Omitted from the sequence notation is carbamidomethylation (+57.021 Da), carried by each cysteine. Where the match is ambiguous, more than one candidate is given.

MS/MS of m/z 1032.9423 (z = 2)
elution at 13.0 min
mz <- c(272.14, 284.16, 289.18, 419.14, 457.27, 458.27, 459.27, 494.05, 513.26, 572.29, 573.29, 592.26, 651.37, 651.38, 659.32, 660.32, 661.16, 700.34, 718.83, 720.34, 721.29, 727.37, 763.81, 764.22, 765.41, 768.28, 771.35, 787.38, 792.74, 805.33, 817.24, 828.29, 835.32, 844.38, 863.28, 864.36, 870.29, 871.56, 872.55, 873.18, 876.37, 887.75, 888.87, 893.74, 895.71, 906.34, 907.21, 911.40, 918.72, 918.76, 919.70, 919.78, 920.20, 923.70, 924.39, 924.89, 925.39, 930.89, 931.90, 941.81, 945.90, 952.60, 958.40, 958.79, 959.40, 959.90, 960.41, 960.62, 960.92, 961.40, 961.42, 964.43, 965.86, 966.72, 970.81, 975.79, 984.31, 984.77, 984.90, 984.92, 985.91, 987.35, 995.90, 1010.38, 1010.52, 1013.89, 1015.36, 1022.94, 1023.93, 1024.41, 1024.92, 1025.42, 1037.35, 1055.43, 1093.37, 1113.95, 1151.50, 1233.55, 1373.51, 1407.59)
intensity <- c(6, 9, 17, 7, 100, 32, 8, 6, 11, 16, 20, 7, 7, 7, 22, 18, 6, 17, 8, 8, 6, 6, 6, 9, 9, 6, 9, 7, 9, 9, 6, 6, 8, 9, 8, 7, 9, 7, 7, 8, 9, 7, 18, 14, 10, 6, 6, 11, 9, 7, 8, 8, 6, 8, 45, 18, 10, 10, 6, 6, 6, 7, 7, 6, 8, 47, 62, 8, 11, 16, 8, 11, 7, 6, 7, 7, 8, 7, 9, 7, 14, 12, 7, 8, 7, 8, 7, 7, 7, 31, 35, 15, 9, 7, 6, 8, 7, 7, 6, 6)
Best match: GFGGGSEENKEEGGASDPAAAQ, confident, 99%
Matched intensity: 35%
Cleavages seen: 11 of 21
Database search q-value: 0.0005
Protein: Complexin-4 (CPLX4, Q7Z7G2)
Protein's organism: Homo sapiens
Precursor neutral mass: 2063.870 Da
Fragment assignments: 289.18 y3+, 457.27 y5+, 572.29 y6+, 659.32 y7+, 787.38 y9+, 844.38 y10+, 930.89 y20++, 592.26 b7+, 835.32 b9+, 888.87 b19++, 924.39 b20++, 959.90 b21++, 272.14 y3-NH3+, 817.24 b9-H2O+, 1024.41 p-H2O++, 1024.92 p-NH3++, 458.27 y5+ M+1

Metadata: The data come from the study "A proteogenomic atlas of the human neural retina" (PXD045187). The biological source of the sample is Homo sapiens. Sample conditions: material: neural retina; clinical group: healthy (no visual impairment). The protease used was chymotrypsin. What were the spectra measured on? timsTOF Pro 2. Fragment masses are of low resolution, good to about 0.5 m/z.